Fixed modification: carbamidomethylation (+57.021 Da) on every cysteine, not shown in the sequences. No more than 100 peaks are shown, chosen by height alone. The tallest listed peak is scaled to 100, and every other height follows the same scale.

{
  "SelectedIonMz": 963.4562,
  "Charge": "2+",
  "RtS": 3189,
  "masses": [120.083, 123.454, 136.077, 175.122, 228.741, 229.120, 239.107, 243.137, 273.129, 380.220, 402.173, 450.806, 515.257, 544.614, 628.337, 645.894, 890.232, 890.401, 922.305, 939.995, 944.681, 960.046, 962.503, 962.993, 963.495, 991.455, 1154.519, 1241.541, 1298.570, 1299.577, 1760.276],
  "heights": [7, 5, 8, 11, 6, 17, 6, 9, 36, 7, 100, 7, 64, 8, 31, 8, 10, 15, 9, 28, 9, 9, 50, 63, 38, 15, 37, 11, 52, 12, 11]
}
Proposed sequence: (+42.01)-MVELLGSYTEDNASQAR
Estimated confidence: 99%
Modified residues: acetylation on the N-terminus
Mass error: +7.4 ppm
Matched intensity: 60%
Protein: Eukaryotic translation initiation factor 3 subunit M (EIF3M, Q7L2H7)
Position in protein: 185-201
Protein's organism: Homo sapiens
Precursor neutral mass: 1924.898 Da
Residues the ladder does not order: M1-V2, E10-A16
Fragment ions:
- Imm-Y, 136.077
- y_1, 175.122
- internal VE, 229.120
- internal EL, 243.137
- b_2, 273.129
- b_3, 402.173
- b_4, 515.257
- b_5, 628.337
- y_8, 890.401
- y_9, 991.455
- y_10, 1154.519
- y_11, 1241.541
- y_12, 1298.570
- y_12 isotope, 1299.577

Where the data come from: The sample originates from Homo sapiens. Fragmentation type: HCD.